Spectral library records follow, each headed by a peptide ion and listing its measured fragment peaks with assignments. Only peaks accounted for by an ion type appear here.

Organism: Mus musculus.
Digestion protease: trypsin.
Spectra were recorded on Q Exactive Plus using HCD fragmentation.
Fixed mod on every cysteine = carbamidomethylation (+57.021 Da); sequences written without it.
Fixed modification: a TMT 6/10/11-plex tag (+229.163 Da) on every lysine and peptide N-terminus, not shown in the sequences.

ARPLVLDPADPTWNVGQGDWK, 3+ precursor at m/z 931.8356
• 141.1018: 4 (internal PA-CO)
• 159.0911: 50 (imm. W)
• 169.0965: 7 (internal PA)
• 171.1121: 6 (internal PT-CO)
• 181.0965: 5 (internal PT-H2O)
• 199.1070: 7 (internal PT)
• 230.1694: 96 (cleaved tag)
• 284.1230: 11 (internal DPA)
• 301.1286: 7 (internal WN)
• 376.2743: 97 (y1)
• 457.3069: 5 (b2)
• 497.8141: 100 (b7++)
• 499.2276: 7 (internal PTWN)
• 546.3418: 5 (b8++)
• 562.3532: 90 (y2)
• 639.3722: 62 (b10++)
• 650.4180: 5 (b4-NH3)
• 677.3790: 6 (y3)
• 729.4169: 5 (b12-H2O++)
• 729.9178: 5 (b12-H2O++ M+1)
• 734.4006: 24 (y4)
• 738.4224: 7 (b12++)
• 749.4861: 4 (b5-NH3)
• 862.4557: 5 (y5)
• 879.5953: 4 (b6)
• 888.4822: 7 (b14++)
• 888.9823: 8 (b14++ M+1)
• 919.4795: 39 (y6)
• 977.5961: 6 (b7-NH3)
• 994.6205: 50 (b7)
• 1018.5474: 10 (y7)
• 1132.5916: 9 (y8)
• 1277.7382: 18 (b10)
P(correct): 99%

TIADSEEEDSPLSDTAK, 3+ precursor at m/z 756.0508
• 102.0554: 44 (imm. E)
• 183.1493: 82 (internal PL-CO)
• 199.0714: 16 (internal SE-H2O)
• 201.1234: 11 (internal LS)
• 203.0662: 12 (internal DS)
• 211.1441: 41 (internal PL)
• 217.0821: 18 (internal SE)
• 227.0662: 16 (internal ED-H2O)
• 230.1701: 81 (cleaved tag)
• 241.0817: 21 (internal EE-H2O)
• 245.0772: 9 (internal ED)
• 259.0926: 21 (internal EE)
• 280.1656: 8 (internal SPL-H2O)
• 298.1763: 24 (internal SPL)
• 331.2180: 28 (b1)
• 376.2756: 100 (y1)
• 413.2030: 17 (internal DSPL)
• 416.3072: 9 (a2)
• 444.3016: 36 (b2)
• 447.3125: 72 (y2)
• 471.7773: 8 (y7-H2O++)
• 480.7817: 25 (y7++)
• 515.3397: 35 (b3)
• 530.3493: 8 (y3-H2O)
• 548.3605: 81 (y3)
• 630.3657: 93 (b4)
• 663.3873: 40 (y4)
• 699.3883: 14 (b5-H2O)
• 717.3988: 32 (b5)
• 732.4081: 31 (y5-H2O)
• 750.4191: 99 (y5)
• 818.4484: 13 (a6)
• 846.4388: 67 (b6)
• 863.5047: 23 (y6)
• 960.5562: 38 (y7)
• 975.4822: 50 (b7)
• 1104.5245: 17 (b8)
• 1219.5521: 34 (b9)
• 1288.5743: 27 (b10-H2O)
• 1306.5854: 25 (b10)
P(correct): 90%

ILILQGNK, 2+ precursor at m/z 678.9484
• 199.1794: 2 (internal LI-CO)
• 227.1745: 3 (internal LI)
• 230.1689: 100 (cleaved tag)
• 242.1489: 1 (internal LQ)
• 315.2575: 28 (a1)
• 343.2523: 47 (b1)
• 376.2733: 14 (y1)
• 428.3409: 5 (a2)
• 456.3354: 53 (b2)
• 490.3158: 7 (y2)
• 541.4238: 5 (a3)
• 547.3374: 23 (y3)
• 569.4193: 34 (b3)
• 657.3846: 3 (y4-H2O)
• 658.3689: 7 (y4-NH3)
• 670.4376: 7 (precursor-NH3++)
• 675.3948: 19 (y4)
• 682.5018: 14 (b4)
• 771.4547: 1 (y5-NH3)
• 788.4783: 23 (y5)
• 810.5602: 6 (b5)
• 901.5592: 11 (y6)
• 1014.6448: 13 (y7)
P(correct): 99%

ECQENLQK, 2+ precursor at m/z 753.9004
• 101.0712: 3 (imm. Q)
• 230.1696: 100 (cleaved tag)
• 258.1080: 1 (internal QE)
• 289.0951: 4 (internal CQ)
• 331.2169: 18 (a1)
• 359.2119: 31 (b1)
• 376.2745: 33 (y1)
• 418.1386: 3 (internal CQE)
• 486.3241: 1 (y2-H2O)
• 487.3068: 4 (y2-NH3)
• 491.2476: 7 (a2)
• 504.3330: 22 (y2)
• 519.2423: 15 (b2)
• 617.4160: 10 (y3)
• 619.3054: 8 (a3)
• 647.3013: 11 (b3)
• 714.4316: 3 (y4-NH3)
• 731.4577: 10 (y4)
• 744.8959: 6 (precursor-H2O++)
• 745.3882: 19 (precursor-NH3++)
• 748.3452: 8 (a4)
• 776.3422: 18 (b4)
• 860.5013: 7 (y5)
• 862.3905: 4 (a5)
• 890.3843: 23 (b5)
• 975.4740: 6 (a6)
• 988.5608: 5 (y6)
• 1003.4684: 14 (b6)
• 1103.5308: 1 (a7)
• 1131.5247: 10 (b7)
• 1148.5930: 9 (y7)
P(correct): 99%

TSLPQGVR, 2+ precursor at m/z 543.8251
• 112.0867: 10 (imm. R-NH3)
• 157.0965: 5 (internal GV)
• 158.0919: 32 (y1-NH3)
• 175.1183: 100 (y1)
• 198.1231: 4 (internal PQ-CO)
• 226.1178: 27 (internal PQ)
• 230.1693: 98 (cleaved tag)
• 257.1599: 5 (y2-NH3)
• 283.1394: 17 (internal PQG)
• 285.1546: 5 (internal QGV)
• 303.2214: 13 (a1)
• 314.1809: 14 (y3-NH3)
• 331.2189: 17 (b1)
• 378.7245: 4 (y7++)
• 382.2069: 15 (internal PQGV)
• 390.2542: 4 (a2)
• 400.2371: 6 (b2-H2O)
• 418.2484: 39 (b2)
• 503.3367: 20 (a3)
• 513.3221: 14 (b3-H2O)
• 531.3321: 88 (b3)
• 534.8218: 10 (precursor-H2O++)
• 539.2916: 26 (y5-NH3)
• 556.3186: 26 (y5)
• 669.4008: 8 (y6)
• 756.4354: 32 (b5)
• 813.4613: 28 (b6)
P(correct): 99%

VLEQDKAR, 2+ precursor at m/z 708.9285
• 101.0710: 10 (imm. Q)
• 158.0919: 11 (y1-NH3)
• 175.1181: 51 (y1)
• 229.1287: 7 (y2-NH3)
• 230.1690: 100 (cleaved tag)
• 246.1545: 26 (y2)
• 301.2425: 29 (a1)
• 329.2368: 36 (b1)
• 423.7524: 4 (y5++)
• 442.3209: 12 (b2)
• 571.3621: 4 (b3)
• 586.3861: 9 (y3-NH3)
• 603.4108: 36 (y3)
• 699.9230: 8 (precursor-H2O++)
• 700.4157: 44 (precursor-NH3++)
• 814.4452: 31 (b5)
• 846.4957: 6 (y5)
• 975.5367: 8 (y6)
• 1088.6189: 19 (y7)
• 1171.6946: 4 (b6)
P(correct): 99%